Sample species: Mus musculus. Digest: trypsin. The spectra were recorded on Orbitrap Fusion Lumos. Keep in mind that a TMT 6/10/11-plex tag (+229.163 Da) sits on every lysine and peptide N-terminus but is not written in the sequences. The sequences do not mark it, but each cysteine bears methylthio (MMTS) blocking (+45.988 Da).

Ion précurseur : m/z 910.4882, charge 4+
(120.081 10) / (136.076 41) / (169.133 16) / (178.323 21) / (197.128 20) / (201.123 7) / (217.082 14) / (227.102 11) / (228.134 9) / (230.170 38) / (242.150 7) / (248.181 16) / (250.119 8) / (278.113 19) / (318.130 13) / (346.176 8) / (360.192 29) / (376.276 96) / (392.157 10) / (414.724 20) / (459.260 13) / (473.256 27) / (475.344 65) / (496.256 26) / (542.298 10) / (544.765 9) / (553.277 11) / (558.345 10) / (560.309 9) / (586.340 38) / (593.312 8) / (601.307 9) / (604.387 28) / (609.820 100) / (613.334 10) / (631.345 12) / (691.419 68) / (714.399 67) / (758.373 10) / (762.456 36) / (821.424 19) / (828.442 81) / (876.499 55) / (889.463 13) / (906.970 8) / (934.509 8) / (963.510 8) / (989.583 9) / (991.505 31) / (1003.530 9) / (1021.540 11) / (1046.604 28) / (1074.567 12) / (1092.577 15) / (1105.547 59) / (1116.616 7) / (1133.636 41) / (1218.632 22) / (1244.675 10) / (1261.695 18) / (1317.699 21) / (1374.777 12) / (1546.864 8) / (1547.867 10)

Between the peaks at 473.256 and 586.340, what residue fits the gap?
Peak-to-peak difference 113.084; matches leucine or isoleucine (L/I), residue mass 113.084.

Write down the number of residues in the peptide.
Number of residues: 29.

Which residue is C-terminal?
K = lysine.

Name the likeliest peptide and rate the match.
ENLQNYNLVTDTPVYVTALQSGINASEVK (99%)

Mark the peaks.
y1 at 376.276, y2 at 475.344, y3 at 604.387, y4 at 691.419, y5 at 762.456, y6 at 876.499, y7 at 989.583, y8 at 1046.604, y9 at 1133.636, y10 at 1261.695, y10^2+ at 631.345, y11 at 1374.777, y13 at 1546.864, b2 at 473.256, b3 at 586.340, b4 at 714.399, b5 at 828.442, b6 at 991.505, b7 at 1105.547, b8 at 1218.632, b9 at 1317.699, y9-17 at 1116.616, y10-17 at 1244.675, a3 at 558.345, a6 at 963.510, int PV-28 at 169.133, int PV at 197.128, int VT at 201.123, int TD at 217.082, int NL at 228.134, int LQ at 242.150, int NY-28 at 250.119, int NY at 278.113, int TDT at 318.130, int PVY at 360.192, int NYN at 392.157, int PVYV at 459.260, int PVYVT at 560.309, immonium Y at 136.076, intact tag at 230.170, y13 13C at 1547.867